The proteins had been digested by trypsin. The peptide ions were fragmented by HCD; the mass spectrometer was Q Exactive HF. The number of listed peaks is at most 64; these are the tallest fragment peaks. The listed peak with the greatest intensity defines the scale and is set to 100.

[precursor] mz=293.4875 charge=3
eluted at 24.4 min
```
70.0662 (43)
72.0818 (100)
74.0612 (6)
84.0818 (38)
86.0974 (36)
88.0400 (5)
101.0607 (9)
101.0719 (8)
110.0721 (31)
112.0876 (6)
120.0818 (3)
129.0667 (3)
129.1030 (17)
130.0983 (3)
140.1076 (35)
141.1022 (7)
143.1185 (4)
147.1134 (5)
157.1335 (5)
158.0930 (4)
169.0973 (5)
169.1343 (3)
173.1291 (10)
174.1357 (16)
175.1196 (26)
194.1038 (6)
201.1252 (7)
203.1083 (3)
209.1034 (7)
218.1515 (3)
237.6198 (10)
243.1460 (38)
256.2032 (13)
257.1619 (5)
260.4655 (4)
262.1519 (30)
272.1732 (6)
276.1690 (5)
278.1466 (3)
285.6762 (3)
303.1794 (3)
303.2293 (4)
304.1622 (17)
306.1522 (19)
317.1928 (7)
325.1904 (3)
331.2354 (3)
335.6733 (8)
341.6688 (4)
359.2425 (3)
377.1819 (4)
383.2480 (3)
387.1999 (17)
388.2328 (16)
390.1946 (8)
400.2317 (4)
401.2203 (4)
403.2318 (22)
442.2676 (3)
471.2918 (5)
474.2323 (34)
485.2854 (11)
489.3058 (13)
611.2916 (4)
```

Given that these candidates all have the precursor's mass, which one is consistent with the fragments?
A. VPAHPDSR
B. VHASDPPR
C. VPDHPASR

A

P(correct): 99%
Fragment ions: immonium P (70.0662); immonium V (72.0818); immonium D (88.0400); immonium H (110.0721); immonium R-NH3 (112.0876); int PA-CO (141.1022); y1-NH3+ (158.0930); int PA (169.0973); a2+ (169.1343); y1+ (175.1196); int AH (209.1034); y4++ (237.6198); y7+++ (260.4655); y2+ (262.1519); y5++ (306.1522); y6++ (341.6688); y3+ (377.1819); y7++ (390.1946); y4+ (474.2323); y5+ (611.2916)